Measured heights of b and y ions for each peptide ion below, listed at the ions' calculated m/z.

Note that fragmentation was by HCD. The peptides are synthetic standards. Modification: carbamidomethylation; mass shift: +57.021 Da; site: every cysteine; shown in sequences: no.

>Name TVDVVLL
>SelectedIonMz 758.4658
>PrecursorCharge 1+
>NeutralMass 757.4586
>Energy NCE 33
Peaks
316.15 | 1.000 b3
415.22 | 0.860 b4
201.12 | 0.250 b2
514.29 | 0.190 b5
245.19 | 0.060 y2
627.37 | 0.030 b6
344.25 | 0.020 y3
END

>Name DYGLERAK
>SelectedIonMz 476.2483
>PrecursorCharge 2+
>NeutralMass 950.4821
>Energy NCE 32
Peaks
673.40 | 1.000 y6
418.73 | 0.230 y7^2
503.29 | 0.200 y4
279.10 | 0.140 b2
337.20 | 0.140 y6^2
336.12 | 0.130 b3
616.38 | 0.130 y5
374.25 | 0.070 y3
147.11 | 0.030 y1
308.69 | 0.020 y5^2
734.35 | 0.020 b6
218.15 | 0.010 y2
END

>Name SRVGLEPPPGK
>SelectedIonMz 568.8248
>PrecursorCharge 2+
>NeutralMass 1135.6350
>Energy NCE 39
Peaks
642.36 | 1.000 b6
398.24 | 0.330 y4
513.31 | 0.180 b5
495.29 | 0.150 y5
739.41 | 0.140 b7
301.19 | 0.130 y3
370.21 | 0.130 b7^2
147.11 | 0.080 y1
321.68 | 0.040 b6^2
400.23 | 0.040 b4
418.73 | 0.040 b8^2
204.13 | 0.030 y2
624.34 | 0.030 y6
244.14 | 0.020 b2
312.67 | 0.020 y6^2
990.54 | 0.020 b10
END

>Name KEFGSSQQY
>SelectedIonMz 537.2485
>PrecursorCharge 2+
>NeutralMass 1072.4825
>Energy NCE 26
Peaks
764.36 | 1.000 b7
892.42 | 0.930 b8
182.08 | 0.780 y1
549.27 | 0.420 b5
310.14 | 0.370 y2
446.71 | 0.340 b8^2
636.30 | 0.320 b6
405.21 | 0.240 b3
382.68 | 0.210 b7^2
438.20 | 0.150 y3
462.23 | 0.110 b4
816.35 | 0.110 y7
258.14 | 0.080 b2
525.23 | 0.060 y4
669.28 | 0.060 y6
612.26 | 0.020 y5
END

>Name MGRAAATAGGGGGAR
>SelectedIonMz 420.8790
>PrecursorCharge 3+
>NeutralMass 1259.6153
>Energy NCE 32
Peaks
531.26 | 1.000 y7
474.24 | 0.450 y6
417.22 | 0.430 y5
360.20 | 0.310 y4
558.28 | 0.270 b6
659.33 | 0.270 b7
602.30 | 0.220 y8
175.12 | 0.170 y1
303.18 | 0.130 y3
209.11 | 0.110 y5^2
487.24 | 0.100 b5
730.37 | 0.090 b8
180.60 | 0.080 y4^2
237.62 | 0.070 y6^2
173.09 | 0.060 b3^2
345.17 | 0.050 b3
246.16 | 0.040 y2
787.39 | 0.040 b9
330.17 | 0.030 b7^2
416.21 | 0.030 b4
565.29 | 0.030 y14^2
266.14 | 0.020 y7^2
152.09 | 0.010 y3^2
244.13 | 0.010 b5^2
END